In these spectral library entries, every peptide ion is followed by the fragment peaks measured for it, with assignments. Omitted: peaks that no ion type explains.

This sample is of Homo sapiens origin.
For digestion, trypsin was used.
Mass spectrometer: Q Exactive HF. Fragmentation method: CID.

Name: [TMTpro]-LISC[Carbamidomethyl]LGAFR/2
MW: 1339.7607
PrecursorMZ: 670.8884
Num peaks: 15
418.307 768 b_1
450.234 89 y_4
531.388 450 b_2
563.337 103 y_5
600.400 59 b_3-H2O
661.857 342 parent-H2O 2+
723.333 115 y_6
778.440 229 b_4
810.387 610 y_7
863.522 55 a_5
891.534 208 b_5
923.499 999 y_8
948.554 188 b_6
1019.563 478 b_7
1166.651 232 b_8
Chance of being right: 99%

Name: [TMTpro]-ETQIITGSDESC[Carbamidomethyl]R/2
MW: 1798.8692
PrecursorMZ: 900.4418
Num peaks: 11
434.256 473 b_1
551.223 999 y_4
666.236 138 y_5
776.451 954 b_4
911.357 573 y_8
990.610 363 b_6
1024.439 680 y_9
1137.519 338 y_10
1249.666 757 b_9
1265.574 202 y_11
1378.697 218 b_10
Chance of being right: 99%